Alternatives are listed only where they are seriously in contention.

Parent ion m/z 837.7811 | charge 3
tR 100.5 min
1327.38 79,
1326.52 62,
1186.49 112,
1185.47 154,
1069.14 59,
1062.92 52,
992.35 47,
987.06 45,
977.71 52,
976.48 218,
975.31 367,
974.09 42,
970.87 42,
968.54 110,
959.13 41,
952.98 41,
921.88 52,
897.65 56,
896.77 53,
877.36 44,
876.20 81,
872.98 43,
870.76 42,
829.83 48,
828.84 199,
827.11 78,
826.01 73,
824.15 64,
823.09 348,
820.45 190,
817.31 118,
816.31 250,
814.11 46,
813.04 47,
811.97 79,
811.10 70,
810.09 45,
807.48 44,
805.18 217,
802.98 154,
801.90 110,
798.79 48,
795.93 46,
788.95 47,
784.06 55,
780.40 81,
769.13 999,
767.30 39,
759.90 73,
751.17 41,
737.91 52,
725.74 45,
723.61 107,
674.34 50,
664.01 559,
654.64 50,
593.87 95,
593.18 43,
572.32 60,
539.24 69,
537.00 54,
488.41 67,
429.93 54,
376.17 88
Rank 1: [TMT6plex]-YPLESGVPLPSPM[Oxidation]DLMYK[TMT6plex]
Match probability: 0.65
Other contenders: [TMT6plex]-YPLESGVPLPSPMDLM[Oxidation]YK[TMT6plex] [0.25]
Same sequence; the site is what is uncertain.
Measured neutral mass: 2510.321 Da
Labelled peaks, taking the likeliest candidate: [(376.17, "y1"), (539.24, "y2"), (593.18, "b9++"), (664.01, "y9++"), (769.13, "y11++"), (807.48, "b13++"), (876.20, "b6"), (877.36, "b6 M+1"), (975.31, "b7"), (976.48, "b7 M+1"), (987.06, "b16++"), (1185.47, "b9"), (1186.49, "b9 M+1"), (1326.52, "y9")]

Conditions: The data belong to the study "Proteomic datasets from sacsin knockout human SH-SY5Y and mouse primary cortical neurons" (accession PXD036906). In terms of species, the sample is from Mus musculus. Proteolysis: trypsin. The data were collected using CID fragmentation. The fragment scans are low resolution (about ±0.5 m/z).